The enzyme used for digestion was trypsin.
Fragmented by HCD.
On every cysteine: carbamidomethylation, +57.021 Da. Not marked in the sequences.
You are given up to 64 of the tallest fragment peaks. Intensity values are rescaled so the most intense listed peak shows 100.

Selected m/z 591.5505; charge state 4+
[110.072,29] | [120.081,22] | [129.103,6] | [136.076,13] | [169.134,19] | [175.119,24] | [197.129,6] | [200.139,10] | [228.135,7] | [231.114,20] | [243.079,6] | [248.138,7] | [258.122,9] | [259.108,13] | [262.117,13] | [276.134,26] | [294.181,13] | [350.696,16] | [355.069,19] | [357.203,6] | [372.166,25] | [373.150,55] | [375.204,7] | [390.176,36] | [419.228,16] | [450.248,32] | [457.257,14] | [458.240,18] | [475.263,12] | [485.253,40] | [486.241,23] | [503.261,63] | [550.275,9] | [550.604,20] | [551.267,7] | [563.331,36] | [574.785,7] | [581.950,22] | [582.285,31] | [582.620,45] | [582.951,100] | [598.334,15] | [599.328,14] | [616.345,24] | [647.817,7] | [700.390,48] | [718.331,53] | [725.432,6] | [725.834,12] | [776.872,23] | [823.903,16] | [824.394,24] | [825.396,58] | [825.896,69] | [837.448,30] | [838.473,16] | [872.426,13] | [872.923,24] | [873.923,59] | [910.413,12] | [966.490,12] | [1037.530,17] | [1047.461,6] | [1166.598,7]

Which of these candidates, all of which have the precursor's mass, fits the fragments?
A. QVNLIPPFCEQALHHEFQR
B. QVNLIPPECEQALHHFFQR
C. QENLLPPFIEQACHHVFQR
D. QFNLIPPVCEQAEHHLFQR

Final answer: D, QFNLIPPVCEQAEHHLFQR. How many b and y ions does each candidate match? 6 for A, 3 for B, 2 for C and 15 for D.

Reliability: secure, 99%
Fragment assignments: 175.119 [y1]; 450.248 [y3]; 563.331 [y4]; 700.390 [y5]; 350.696 [y5(2+)]; 837.448 [y6]; 419.228 [y6(2+)]; 966.490 [y7]; 1037.530 [y8]; 647.817 [y10(2+)]; 825.896 [y13(2+)]; 276.134 [b2]; 390.176 [b3]; 503.261 [b4]; 616.345 [b5]; 574.785 [y9-17(2+)]; 258.122 [b2-18]; 259.108 [b2-17]; 372.166 [b3-18]; 373.150 [b3-17]; 485.253 [b4-18]; 598.334 [b5-18]; 248.138 [a2]; 475.263 [a4]; 169.134 [internal PV-28]; 197.129 [internal PV]; 200.139 [internal NL-28]; 228.135 [internal NL]; 262.117 [internal FN]; 294.181 [internal PPV]; 375.204 [internal FNL]; 110.072 [imm(H)]; 120.081 [imm(F)]